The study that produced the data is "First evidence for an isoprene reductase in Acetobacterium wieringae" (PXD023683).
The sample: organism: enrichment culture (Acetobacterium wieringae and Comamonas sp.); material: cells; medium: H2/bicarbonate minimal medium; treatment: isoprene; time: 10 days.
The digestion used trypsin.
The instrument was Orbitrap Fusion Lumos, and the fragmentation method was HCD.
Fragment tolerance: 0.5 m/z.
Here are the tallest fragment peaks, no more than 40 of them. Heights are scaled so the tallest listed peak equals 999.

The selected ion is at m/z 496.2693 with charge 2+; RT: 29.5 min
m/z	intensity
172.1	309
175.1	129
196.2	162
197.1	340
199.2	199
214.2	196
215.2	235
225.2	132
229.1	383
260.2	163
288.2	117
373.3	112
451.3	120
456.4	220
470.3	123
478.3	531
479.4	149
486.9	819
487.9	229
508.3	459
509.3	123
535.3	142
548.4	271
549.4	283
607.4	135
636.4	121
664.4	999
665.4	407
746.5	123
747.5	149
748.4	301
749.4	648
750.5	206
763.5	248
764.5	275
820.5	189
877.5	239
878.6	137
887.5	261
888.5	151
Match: NGGVGVGLYR, high
Formula: C43H70N14O13
Calculated monoisotopic mass: 990.5247 Da
Explained intensity: 47%
Bonds covered: 8 of 9
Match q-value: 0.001
Residues whose order the peaks leave open: L8-Y9
Assigned peaks: {"664.4": "y6", "486.9": "p-H2O++", "508.3": "y4", "665.4": "y6 isotope", "229.1": "b3", "172.1": "b2", "763.5": "y7", "877.5": "y9", "820.5": "y8", "878.6": "y9 isotope", "607.4": "y5", "175.1": "y1", "509.3": "y4 isotope", "746.5": "y7-NH3", "636.4": "b8-H2O", "451.3": "y3"}